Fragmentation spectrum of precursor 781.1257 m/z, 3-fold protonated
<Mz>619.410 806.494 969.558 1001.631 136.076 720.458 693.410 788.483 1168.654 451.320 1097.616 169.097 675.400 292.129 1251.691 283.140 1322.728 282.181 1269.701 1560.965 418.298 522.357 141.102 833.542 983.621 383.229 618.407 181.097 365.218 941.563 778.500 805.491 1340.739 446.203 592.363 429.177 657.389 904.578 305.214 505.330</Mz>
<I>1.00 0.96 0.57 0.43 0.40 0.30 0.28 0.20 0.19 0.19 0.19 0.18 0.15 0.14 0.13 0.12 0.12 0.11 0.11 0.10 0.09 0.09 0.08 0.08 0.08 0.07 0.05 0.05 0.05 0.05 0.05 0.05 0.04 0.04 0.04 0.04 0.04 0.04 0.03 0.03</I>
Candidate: (tmtpro)-ISSTLYQATAPALTPAK(tmtpro) - 0.99
Modifications: a TMTpro tag on the N-terminus and a TMTpro tag on K17 | Chemical formula: C94[13C]14H179N21[15N]4O31 | Monoisotopic mass: 2340.3550 Da | Mass error: +0.1 ppm | Explained intensity: 92% | Cleavages seen: 16 of 16 | Precursor neutral mass: 2340.355 Da | Residues the ladder does not order: none
Fragment annotation:
mz,ion
619.41,y3
806.49,b5
969.56,b6
1001.63,y7
136.08,immonium Y
720.46,y4
693.41,b4
788.48,b5-H2O
1168.65,b8
451.32,y1
1097.62,b7
169.10,int(AP)
675.40,b4-H2O
292.13,int(YQ)
1251.69,b9-H2O
1322.73,b10-H2O
282.18,int(PAL)
1269.70,b9
418.30,b1
522.36,y2
141.10,int(AP-CO)
833.54,y5
983.62,y7-H2O
383.23,int(PALT)
941.56,a6
778.50,a5
1340.74,b10
592.36,b3
904.58,y6
305.21,intact tag
505.33,b2

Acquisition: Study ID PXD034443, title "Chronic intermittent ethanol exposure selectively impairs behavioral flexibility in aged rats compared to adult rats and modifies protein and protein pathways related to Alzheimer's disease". The sample was taken from Rattus norvegicus. The sample: material: hippocampus; time: aged (70 weeks old at start); tmt mix: ethanol gavage and water gavage rats; fraction: 5. Protease used: trypsin. The instrument in this experiment was Q Exactive HF.